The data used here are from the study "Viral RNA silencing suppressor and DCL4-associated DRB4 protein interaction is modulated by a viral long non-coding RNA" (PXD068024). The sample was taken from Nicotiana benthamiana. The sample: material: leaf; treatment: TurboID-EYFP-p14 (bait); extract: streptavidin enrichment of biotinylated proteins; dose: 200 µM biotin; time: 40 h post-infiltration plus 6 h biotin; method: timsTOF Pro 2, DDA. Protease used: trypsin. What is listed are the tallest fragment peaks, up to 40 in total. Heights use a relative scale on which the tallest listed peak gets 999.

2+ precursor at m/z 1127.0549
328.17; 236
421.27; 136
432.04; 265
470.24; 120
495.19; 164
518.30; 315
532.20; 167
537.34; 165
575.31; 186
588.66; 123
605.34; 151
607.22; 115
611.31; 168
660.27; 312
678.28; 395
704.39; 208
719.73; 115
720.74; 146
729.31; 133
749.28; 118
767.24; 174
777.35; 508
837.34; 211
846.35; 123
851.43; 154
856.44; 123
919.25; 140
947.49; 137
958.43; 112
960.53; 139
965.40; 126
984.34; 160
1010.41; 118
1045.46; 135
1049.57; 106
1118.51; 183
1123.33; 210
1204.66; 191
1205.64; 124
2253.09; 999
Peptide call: GSADEFAVGGTGGVTGVSWPVFR
ID confidence: 90%
Modifications: none; Chemical formula: C101H149N27O32; Calculated mass: 2252.0862 Da; Mass error: +4.0 ppm; Share of listed intensity explained: 38%; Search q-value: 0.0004; Residues whose order the peaks leave open: G1-F6, G9-G12, G13-S18, P20-R23
Peak identities: y4 (518.30); b6 (607.22); b7-H2O (660.27); b7 (678.28); y5 (704.39); b8 (777.35); y11 (1204.66); precursor (2253.09)